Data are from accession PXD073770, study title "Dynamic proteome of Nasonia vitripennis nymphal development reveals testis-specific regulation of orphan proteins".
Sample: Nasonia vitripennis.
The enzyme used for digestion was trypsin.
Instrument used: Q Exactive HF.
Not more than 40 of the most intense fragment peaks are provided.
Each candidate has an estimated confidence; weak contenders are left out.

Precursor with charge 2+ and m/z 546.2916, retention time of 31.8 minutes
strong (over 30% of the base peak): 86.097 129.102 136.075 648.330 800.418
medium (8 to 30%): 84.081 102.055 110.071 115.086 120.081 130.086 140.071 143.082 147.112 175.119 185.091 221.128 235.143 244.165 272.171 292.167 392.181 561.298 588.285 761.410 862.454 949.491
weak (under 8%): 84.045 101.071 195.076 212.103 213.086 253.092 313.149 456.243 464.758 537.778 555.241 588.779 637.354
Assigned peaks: y1 +R = 175.12; y5 = 561.30; y6 +S = 648.33; y7 +L = 761.41; y8 +T = 862.45; y9 +S = 949.49; b2 +AA = 143.08; b3-H2O = 212.10; b4-H2O = 313.15; a2 = 115.09; parent-NH3^2+ = 537.78; imm(E-H2O) = 84.05; imm(L/I) = 86.10; imm(E) = 102.06
ID: AASTLSGLSER
Confidence: 90%
Mods: none | Chemical formula: C44H78N14O18 | Calculated monoisotopic mass: 1090.5619 Da | Precursor error: +6.2 ppm | Matched intensity: 33% | Bonds covered: 6 of 10 | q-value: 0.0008 | Neutral mass: 1090.569 Da